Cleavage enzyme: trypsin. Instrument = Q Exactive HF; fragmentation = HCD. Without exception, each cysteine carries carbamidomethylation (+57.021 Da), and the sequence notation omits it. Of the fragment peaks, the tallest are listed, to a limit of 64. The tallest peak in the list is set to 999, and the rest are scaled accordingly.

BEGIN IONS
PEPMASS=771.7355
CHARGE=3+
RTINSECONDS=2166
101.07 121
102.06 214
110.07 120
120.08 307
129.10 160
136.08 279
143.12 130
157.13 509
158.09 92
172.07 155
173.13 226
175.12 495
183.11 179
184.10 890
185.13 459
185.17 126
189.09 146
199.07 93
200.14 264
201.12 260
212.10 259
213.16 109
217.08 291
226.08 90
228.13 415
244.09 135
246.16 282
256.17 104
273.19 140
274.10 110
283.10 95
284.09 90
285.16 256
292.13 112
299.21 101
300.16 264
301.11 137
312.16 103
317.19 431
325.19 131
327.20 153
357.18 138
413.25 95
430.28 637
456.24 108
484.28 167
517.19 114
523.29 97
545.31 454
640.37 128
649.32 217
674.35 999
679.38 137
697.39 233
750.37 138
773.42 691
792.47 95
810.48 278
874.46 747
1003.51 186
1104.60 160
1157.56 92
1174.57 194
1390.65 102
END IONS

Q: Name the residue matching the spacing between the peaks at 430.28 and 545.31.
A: The gap comes to 115.03. The residue that fits is aspartate (D), residue mass 115.03.

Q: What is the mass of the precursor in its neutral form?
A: A neutral mass of 2312.185 Da follows from (m/z − 1.00728) × 3.

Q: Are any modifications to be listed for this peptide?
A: Yes, the peptide carries succinylation on K4.

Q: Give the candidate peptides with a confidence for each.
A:
  AIAK[+100.0160]GVGIISEGNETVEDIAAR (high, 99%)

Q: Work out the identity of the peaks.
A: 175.12 y1; 246.16 y2; 317.19 y3; 430.28 y4; 545.31 y5; 674.35 y6; 773.42 y7; 874.46 y8; 1003.51 y9; 1174.57 y11; 1390.65 y13; 185.13 b2; 256.17 b3; 484.28 b4; 640.37 b6; 697.39 b7; 810.48 b8; 158.09 y1-NH3; 1157.56 y11-NH3; 523.29 b5-H2O; 679.38 b7-H2O; 792.47 b8-H2O; 157.13 a2; 172.07 int GN; 173.13 int IS-CO; 183.11 int IS-H2O; 189.09 int SE-CO; 199.07 int SE-H2O; 201.12 int IS; 217.08 int SE; 226.08 int NE-H2O; 244.09 int NE; 283.10 int EGN-H2O; 300.16 int AK[+100.0160]; 301.11 int EGN; 327.20 int GVGI; 357.18 int AK[+100.0160]G; 102.06 imm. E